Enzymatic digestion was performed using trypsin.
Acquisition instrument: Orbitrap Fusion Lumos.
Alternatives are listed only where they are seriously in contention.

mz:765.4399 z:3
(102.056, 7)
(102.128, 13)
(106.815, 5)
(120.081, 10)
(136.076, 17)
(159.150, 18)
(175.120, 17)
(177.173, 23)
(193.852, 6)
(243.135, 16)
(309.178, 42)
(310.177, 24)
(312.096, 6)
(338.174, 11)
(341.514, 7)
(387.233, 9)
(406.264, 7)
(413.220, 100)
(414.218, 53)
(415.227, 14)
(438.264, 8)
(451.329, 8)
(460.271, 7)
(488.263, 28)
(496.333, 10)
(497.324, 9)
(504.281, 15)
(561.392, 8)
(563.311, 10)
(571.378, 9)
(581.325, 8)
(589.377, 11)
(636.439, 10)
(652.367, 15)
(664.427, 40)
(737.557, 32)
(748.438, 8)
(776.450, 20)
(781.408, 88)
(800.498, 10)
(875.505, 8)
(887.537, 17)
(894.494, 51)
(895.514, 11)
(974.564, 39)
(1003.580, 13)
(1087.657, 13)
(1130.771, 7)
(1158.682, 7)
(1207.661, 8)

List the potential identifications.
(+304.21)-FEAEILEAISSNSVVIIR
Match probability: 0.99
Next best: none in contention

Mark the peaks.
immonium E 102.056, immonium F 120.081, y1 175.120, b2-H2O 563.311, b2 581.325, b3 652.367, b4 781.408, y7 800.498, y8 887.537, b5 894.494, y9 974.564, y10 1087.657, y11 1158.682, b8 1207.661

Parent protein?
ATP-dependent RNA helicase A (Dhx9, O70133), residues 395 to 412.

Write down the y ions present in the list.
y1, y7, y8, y9, y10 and y11.

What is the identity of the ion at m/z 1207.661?
m/z 1207.661 represents b8, namely the first 8 residues (FEAEILEA), charge 1+.